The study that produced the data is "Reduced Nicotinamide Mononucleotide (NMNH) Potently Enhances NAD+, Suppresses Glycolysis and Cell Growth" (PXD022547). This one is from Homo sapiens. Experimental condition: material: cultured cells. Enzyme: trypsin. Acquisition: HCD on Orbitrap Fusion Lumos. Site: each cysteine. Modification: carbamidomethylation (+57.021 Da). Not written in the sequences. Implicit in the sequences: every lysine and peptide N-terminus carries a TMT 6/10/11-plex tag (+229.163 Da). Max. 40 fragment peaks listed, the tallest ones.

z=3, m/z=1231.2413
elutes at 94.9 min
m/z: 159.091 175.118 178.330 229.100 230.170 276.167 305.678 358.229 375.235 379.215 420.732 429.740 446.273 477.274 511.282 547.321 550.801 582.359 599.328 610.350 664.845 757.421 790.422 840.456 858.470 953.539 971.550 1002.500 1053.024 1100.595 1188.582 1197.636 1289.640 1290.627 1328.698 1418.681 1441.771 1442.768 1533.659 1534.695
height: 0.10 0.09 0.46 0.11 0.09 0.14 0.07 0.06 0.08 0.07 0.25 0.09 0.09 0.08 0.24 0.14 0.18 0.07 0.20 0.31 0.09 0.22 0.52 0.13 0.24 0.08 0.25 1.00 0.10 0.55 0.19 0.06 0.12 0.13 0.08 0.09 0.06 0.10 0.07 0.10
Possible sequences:
  SGHVFTIEPMICEGGWQDETWPDGWTAVTR (confidence 99%)
Error: -1.5 ppm | Bonds covered: 19 of 29 | Source protein: Methionine aminopeptidase 1 (METAP1, P53582) | Taxon: Homo sapiens | Precursor neutral mass: 3690.702 Da
Labelled peaks: 159.09 [immonium W] | 175.12 [y1+] | 229.10 [internal-PM] | 230.17 [whole tag] | 276.17 [y2+] | 305.68 [b4++] | 375.24 [y3+] | 379.22 [b5++] | 420.73 [b6-H2O++] | 429.74 [b6++] | 446.27 [y4+] | 477.27 [b7-H2O++] | 511.28 [b3+] | 547.32 [y5+] | 550.80 [b8++] | 582.36 [a4+] | 599.33 [b9++] | 610.35 [b4+] | 664.85 [b10++] | 757.42 [b5+] | 790.42 [y7+] | 840.46 [b6-H2O+] | 858.47 [b6+] | 953.54 [b7-H2O+] | 971.55 [b7+] | 1002.50 [y9+] | 1100.60 [b8+] | 1188.58 [y10+] | 1197.64 [b9+] | 1289.64 [y11+] | 1328.70 [b10+] | 1418.68 [y12+] | 1441.77 [b11+] | 1442.77 [b11+ isotope]